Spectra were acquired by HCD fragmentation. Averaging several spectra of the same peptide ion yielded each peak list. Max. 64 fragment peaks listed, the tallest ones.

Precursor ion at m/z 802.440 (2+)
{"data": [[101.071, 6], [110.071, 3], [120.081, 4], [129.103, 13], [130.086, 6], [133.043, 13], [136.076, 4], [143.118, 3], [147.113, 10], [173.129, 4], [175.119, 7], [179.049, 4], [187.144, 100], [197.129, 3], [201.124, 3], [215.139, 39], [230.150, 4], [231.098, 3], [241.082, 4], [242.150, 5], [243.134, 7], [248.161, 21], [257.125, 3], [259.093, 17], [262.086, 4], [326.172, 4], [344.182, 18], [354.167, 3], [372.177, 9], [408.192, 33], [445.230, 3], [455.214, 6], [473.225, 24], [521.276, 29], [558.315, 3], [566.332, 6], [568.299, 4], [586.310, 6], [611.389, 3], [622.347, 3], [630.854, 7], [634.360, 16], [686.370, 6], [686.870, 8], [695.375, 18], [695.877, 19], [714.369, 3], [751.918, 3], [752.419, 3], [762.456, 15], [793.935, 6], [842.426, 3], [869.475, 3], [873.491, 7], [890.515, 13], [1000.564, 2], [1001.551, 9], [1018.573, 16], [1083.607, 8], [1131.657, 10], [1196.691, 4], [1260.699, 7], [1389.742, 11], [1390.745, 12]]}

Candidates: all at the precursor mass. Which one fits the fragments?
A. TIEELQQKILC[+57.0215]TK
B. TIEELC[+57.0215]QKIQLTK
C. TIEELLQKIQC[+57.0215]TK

Select A (TIEELQQKILC[+57.0215]TK).

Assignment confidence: 99%
Assignments:
ion	m/z
a2	187.144
b2	215.139
y3	408.192
y4	521.276
b4	473.225
y2	248.161
y11++ M+1	695.877
y11++	695.375
b3	344.182
int EE	259.093
y5	634.360
y8	1018.573
y6	762.456
y7	890.515
immonium C(cam)	133.043
y1-H2O	129.103
y11 M+1	1390.745
y11	1389.742
y9	1131.657
y1	147.113
y8-NH3	1001.551
int IEE	372.177
y11-H2O++ M+1	686.870
b9	1083.607
y10	1260.699
y7-NH3	873.491
y10++	630.854
int IE	243.134
b4-H2O	455.214
y11-H2O++	686.370
y1-NH3	130.086
y9++	566.332
immonium Q	101.071
parent-NH3++	793.935
b5	586.310
int LQ	242.150
b5-H2O	568.299
b3-H2O	326.172
b10	1196.691
int EE-H2O	241.082
y2-H2O	230.150
int C[+57.0215]T	262.086
int IEE-H2O	354.167
b6	714.369
b7	842.426
y12++ M+1	752.419
b2-H2O	197.129
y12++	751.918
a5	558.315
int EE-CO	231.098
int QQ	257.125
a4	445.230
y8-H2O	1000.564